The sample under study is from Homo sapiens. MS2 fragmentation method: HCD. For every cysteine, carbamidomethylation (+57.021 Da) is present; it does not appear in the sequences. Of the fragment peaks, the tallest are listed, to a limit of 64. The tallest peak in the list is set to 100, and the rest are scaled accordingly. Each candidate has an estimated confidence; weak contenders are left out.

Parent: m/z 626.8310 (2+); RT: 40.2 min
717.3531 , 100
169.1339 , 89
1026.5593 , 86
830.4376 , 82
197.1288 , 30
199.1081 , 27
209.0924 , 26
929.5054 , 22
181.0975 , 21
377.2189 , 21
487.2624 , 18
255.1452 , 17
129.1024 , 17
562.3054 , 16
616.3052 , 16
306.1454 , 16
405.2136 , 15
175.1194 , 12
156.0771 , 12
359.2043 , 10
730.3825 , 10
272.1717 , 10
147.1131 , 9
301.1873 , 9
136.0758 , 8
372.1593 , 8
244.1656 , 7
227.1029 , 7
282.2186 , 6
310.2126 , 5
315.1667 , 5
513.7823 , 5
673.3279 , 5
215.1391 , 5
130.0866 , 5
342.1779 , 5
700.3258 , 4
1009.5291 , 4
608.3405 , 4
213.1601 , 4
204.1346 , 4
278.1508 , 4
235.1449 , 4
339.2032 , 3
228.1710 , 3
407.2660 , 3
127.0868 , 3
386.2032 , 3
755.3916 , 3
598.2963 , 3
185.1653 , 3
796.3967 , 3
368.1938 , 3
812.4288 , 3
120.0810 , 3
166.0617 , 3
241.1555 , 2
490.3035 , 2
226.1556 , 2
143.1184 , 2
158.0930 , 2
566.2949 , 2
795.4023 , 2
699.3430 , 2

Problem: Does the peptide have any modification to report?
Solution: No.

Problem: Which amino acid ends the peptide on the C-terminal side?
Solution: It is arginine (R).

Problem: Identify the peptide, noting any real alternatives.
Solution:
1. EPPVITEQSPR (high, 99%)

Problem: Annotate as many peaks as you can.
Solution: y1-NH3 158.0930 | PV-CO internal 169.1339 | y1 175.1194 | VI-CO internal 185.1653 | PV internal 197.1288 | a2 199.1081 | b2-H2O 209.0924 | VI internal 213.1601 | IT internal 215.1391 | b2 227.1029 | y2-NH3 255.1452 | y2 272.1717 | b3-H2O 306.1454 | PVI internal 310.2126 | y3-NH3 342.1779 | y3 359.2043 | b4-H2O 405.2136 | PPVI internal 407.2660 | y4 487.2624 | y9^2 513.7823 | y10^2 562.3054 | y5-H2O 598.2963 | y5 616.3052 | y6-H2O 699.3430 | y6-NH3 700.3258 | y6 717.3531 | y7-H2O 812.4288 | y7 830.4376 | y8 929.5054 | y9-NH3 1009.5291 | y9 1026.5593

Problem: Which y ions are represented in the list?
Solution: y1, y2, y3, y4, y5, y6, y7, y8, y9 and y10.

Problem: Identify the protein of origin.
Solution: Neural cell adhesion molecule L1 (L1CAM, P32004), residues 33 to 43.

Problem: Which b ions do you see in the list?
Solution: b2.

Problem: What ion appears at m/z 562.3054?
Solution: The peak at m/z 562.3054 is assigned to y10^2, which represents the last 10 residues (PPVITEQSPR), charge 2+.